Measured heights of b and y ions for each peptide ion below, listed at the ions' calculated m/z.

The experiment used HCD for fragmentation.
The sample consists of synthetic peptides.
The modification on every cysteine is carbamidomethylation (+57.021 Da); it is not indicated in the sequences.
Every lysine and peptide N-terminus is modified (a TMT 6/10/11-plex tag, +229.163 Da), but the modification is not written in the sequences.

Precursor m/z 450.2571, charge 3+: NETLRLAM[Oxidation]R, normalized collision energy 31
{175.119, 82%} (y1)
{344.213, 29%} (b1)
{393.191, 18%} (y3)
{422.248, 65%} (b5(2+))
{438.758, 29%} (y7(2+))
{473.256, 100%} (b2)
{478.790, 18%} (b6(2+))
{503.279, 6%} (y8(2+))
{506.276, 41%} (y4)
{514.309, 71%} (b7(2+))
{574.303, 88%} (b3)
{587.826, 47%} (b8(2+))
{687.387, 24%} (b4)

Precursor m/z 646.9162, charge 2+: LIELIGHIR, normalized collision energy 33
{175.119, 100%} (y1)
{343.254, 99%} (b1)
{456.338, 45%} (b2)
{482.283, 21%} (y4)
{503.318, 59%} (b7(2+))
{559.860, 23%} (b8(2+))
{585.381, 56%} (b3)
{595.367, 16%} (y5)
{698.465, 42%} (b4)
{708.452, 37%} (y6)
{811.549, 31%} (b5)
{837.494, 42%} (y7)
{868.570, 40%} (b6)
{950.578, 77%} (y8)
{1005.629, 21%} (b7)
{1118.714, 27%} (b8)

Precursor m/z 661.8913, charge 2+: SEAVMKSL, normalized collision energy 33
{317.202, 35%} (b1)
{446.245, 65%} (b2)
{517.282, 51%} (b3)
{552.828, 100%} (b6(2+))
{576.392, 26%} (y3)
{596.344, 68%} (b7(2+))
{616.350, 73%} (b4)
{707.432, 48%} (y4)
{747.391, 29%} (b5)
{806.501, 25%} (y5)
{877.538, 30%} (y6)
{1006.580, 22%} (y7)

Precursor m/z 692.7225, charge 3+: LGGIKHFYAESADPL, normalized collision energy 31
{229.155, 90%} (y2)
{343.254, 3%} (b1)
{344.182, 9%} (y3)
{457.297, 1%} (b3)
{464.323, 7%} (b5(2+))
{532.853, 17%} (b6(2+))
{570.381, 1%} (b4)
{606.387, 19%} (b7(2+))
{687.919, 21%} (b8(2+))
{723.437, 11%} (b9(2+))
{787.958, 16%} (b10(2+))
{831.474, 10%} (b11(2+))
{866.993, 10%} (b12(2+))
{924.506, 100%} (b13(2+))
{927.639, 1%} (b5)

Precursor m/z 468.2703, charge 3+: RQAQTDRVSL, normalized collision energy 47
{132.102, 25%} (y1)
{193.639, 20%} (b1(2+))
{219.134, 21%} (y2)
{257.669, 9%} (b2(2+))
{293.187, 8%} (b3(2+))
{357.216, 14%} (b4(2+))
{386.271, 45%} (b1)
{407.740, 9%} (b5(2+))
{465.254, 100%} (b6(2+))
{474.303, 15%} (y4)
{514.330, 2%} (b2)
{585.367, 13%} (b3)
{589.330, 10%} (y5)
{690.378, 14%} (y6)
{713.426, 3%} (b4)
{818.437, 6%} (y7)
{889.474, 4%} (y8)
{929.500, 13%} (b6)